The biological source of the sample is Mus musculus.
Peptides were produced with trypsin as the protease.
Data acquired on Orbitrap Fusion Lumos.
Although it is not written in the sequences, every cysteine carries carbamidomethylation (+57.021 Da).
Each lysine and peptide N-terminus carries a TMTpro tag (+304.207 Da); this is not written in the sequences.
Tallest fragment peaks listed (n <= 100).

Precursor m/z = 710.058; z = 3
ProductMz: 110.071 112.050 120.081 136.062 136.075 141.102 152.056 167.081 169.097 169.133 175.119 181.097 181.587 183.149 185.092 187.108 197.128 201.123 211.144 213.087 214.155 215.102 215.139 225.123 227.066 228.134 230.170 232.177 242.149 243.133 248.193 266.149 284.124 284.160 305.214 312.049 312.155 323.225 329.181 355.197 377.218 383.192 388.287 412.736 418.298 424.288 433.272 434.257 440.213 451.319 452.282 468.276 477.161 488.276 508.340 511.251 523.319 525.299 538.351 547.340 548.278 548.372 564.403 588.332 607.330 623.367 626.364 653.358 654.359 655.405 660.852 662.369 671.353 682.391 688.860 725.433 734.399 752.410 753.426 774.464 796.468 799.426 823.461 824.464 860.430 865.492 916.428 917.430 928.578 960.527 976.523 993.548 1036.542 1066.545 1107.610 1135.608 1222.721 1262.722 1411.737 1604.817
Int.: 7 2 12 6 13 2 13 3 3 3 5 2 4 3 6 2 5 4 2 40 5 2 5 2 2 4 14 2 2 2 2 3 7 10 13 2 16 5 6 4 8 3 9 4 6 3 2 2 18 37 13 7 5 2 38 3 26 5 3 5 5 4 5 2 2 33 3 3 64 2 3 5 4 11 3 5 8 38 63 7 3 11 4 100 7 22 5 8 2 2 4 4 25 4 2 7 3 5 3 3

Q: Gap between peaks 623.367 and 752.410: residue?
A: Delta = 129.043; match: glutamate (E) (residue mass 129.043).

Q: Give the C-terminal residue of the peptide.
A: That is lysine (K).

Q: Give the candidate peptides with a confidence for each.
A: FAMVAPDVQIEDGK
Confidence: 0.99
Other contenders: none close

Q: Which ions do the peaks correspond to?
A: 824.464: b_5+ | 654.359: b_3+ | 753.426: b_4+ | 213.087: int(PD) | 508.340: y_2+ | 752.410: y_4+ | 451.319: y_1+ | 623.367: y_3+ | 523.319: b_2+ | 1036.542: b_7+ | 865.492: y_5+ | 440.213: int(PDVQ) | 312.155: int(PDV) | 452.282: b_1+ | 305.214: intact tag | 120.081: imm(F) | 734.399: y_4-H2O+ | 284.124: int(APD) | 1135.608: b_8+ | 185.092: int(PD-CO) | 725.433: a_4+ | 215.139: int(IE-CO) | 214.155: int(QI-CO) | 228.134: int(VQ) | 976.523: y_6-NH3+ | 993.548: y_6+ | 626.364: a_3+ | 796.468: a_5+ | 424.288: a_1+ | 383.192: int(VAPD) | 169.097: int(AP) | 141.102: int(AP-CO) | 225.123: int(IE-H2O) | 243.133: int(IE) | 242.149: int(QI) | 187.108: int(DV-CO) | 488.276: y_6-H2O++ | 215.102: int(DV) | 1107.610: a_8+

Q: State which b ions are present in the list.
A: b1, b2, b3, b4, b5, b7 and b8.

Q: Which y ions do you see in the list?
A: y1, y2, y3, y4, y5 and y6.

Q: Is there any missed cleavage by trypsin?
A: No missed sites.